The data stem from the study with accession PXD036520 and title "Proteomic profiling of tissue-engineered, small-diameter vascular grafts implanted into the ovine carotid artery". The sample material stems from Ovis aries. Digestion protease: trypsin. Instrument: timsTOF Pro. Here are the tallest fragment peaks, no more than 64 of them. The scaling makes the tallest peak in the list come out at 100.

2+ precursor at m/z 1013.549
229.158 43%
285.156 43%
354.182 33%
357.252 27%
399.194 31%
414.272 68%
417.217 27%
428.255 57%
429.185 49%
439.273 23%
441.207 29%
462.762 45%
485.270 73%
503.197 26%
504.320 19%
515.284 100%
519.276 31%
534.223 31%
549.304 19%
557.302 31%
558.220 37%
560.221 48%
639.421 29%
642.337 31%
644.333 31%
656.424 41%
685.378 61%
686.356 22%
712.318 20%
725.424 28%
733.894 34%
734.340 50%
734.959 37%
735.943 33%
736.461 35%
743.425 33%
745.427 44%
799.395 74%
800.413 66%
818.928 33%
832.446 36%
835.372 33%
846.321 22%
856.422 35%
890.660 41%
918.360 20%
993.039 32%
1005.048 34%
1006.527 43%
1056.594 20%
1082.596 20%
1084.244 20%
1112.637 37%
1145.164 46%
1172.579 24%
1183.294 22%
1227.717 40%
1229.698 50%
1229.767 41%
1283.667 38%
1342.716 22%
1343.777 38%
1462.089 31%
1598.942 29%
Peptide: C(+39.99)TLAEKLGGSAVISLEGKPL (35%) / another sequence or form (65%)
Peak assignments: y2+ 229.158, y3+ 357.252, y4+ 414.272, y7+ 743.425, y13+ 1227.717, b4+ 429.185, b5+ 558.220, b7+ 799.395, b8+ 856.422, b13+ 1283.667, b13++ 642.337, y7-H2O+ 725.424, b15-NH3++ 733.894, precursor-NH3++ 1005.048